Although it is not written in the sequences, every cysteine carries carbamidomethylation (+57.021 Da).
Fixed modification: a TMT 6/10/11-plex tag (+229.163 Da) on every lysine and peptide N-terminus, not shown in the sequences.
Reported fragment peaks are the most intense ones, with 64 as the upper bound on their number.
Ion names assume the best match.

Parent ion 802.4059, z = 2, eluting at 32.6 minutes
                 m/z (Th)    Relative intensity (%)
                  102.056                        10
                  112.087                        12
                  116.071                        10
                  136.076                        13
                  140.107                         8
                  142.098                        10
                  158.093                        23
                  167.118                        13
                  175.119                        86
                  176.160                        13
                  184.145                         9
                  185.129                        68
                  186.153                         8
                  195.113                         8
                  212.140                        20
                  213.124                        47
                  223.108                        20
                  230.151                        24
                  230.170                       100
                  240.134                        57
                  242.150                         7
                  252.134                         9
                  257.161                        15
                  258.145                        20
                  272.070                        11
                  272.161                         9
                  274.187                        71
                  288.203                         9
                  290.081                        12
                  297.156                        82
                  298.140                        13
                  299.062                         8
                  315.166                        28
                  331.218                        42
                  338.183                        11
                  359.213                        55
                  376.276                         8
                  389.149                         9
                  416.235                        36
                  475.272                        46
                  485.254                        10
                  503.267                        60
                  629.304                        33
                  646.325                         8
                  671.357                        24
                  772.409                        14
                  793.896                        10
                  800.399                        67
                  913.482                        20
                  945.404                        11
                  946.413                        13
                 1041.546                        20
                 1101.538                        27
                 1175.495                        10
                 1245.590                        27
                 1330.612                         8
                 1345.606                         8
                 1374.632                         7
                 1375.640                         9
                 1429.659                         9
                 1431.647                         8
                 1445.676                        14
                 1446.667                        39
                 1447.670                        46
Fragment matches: 230.170 whole tag; 175.119 y_1+; 274.187 y_2+; 800.399 b_6+; 503.267 b_3+; 359.213 b_1+; 475.272 a_3+; 331.218 a_1+; 416.235 b_2+; 1101.538 y_9+; 1245.590 y_11+; 671.357 b_5+; 158.093 y_1-NH3+; 1041.546 b_8+; 913.482 b_7+; 257.161 y_2-NH3+; 772.409 a_6+; 298.140 PAE internal; 112.087 R-NH3 immonium; 290.081 CE internal; 272.070 CE-H2O internal; 485.254 b_3-H2O+; 793.896 prec-NH3++; 102.056 E immonium; 389.149 CEV internal; 1330.612 b_10+; 242.150 LQ internal
ID: EGSPAELQCEVR, very high, 99%
Modified residues: only the fixed ones
Chemical formula: C63[13C]4H111N18[15N]O24S
Calculated monoisotopic mass: 1602.7875 Da
Bond coverage: 9 of 11
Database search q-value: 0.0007
Protein: MAM domain-containing glycosylphosphatidylinositol anchor protein 1 (Mdga1, Q0PMG2)
Organism: Mus musculus

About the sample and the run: The sample analysed here came from Mus musculus. Recorded for this sample: strain: C57BL/6 background; material: tibialis anterior muscle; health: mixed: healthy and Duchenne muscular dystrophy models; time: 16 weeks of age; multiplexed genotypes: wild type, mdx, mdx52 (3 mice each); fraction: IEF fraction 28. Enzyme: trypsin. The instrument was Q Exactive, and the fragmentation method was HCD.